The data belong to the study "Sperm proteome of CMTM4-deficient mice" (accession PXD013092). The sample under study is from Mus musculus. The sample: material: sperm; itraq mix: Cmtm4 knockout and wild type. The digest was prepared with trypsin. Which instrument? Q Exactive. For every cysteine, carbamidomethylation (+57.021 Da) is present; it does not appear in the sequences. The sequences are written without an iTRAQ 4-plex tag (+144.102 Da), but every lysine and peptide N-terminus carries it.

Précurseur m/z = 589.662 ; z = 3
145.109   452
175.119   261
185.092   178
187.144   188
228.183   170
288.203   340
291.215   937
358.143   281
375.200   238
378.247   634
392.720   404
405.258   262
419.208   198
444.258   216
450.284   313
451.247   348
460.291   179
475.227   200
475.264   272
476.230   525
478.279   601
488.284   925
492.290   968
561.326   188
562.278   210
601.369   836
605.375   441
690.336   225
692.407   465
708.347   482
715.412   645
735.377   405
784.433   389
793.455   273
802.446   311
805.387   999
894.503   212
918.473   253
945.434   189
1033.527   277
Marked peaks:
291.215 → y1 +K
378.247 → y2 +S
492.290 → y3 +N
605.375 → y4 +L
692.407 → y5 +S
793.455 → y6 +T
894.503 → y7 +T
375.200 → b2 +ET
488.284 → b3 +L
601.369 → b4 +L
715.412 → b5 +N
802.446 → b6 +S
475.264 → y3-17
784.433 → b6-18
460.291 → a3
145.109 → intact tag
Best candidate: ETLLNSATTSLNSK
Match probability: 0.99
Matched intensity: 51% | Cleavages seen: 12 of 13 | From protein: T-complex protein 1 subunit delta (Cct4, P80315) | Location: 161-174 | Organism: Mus musculus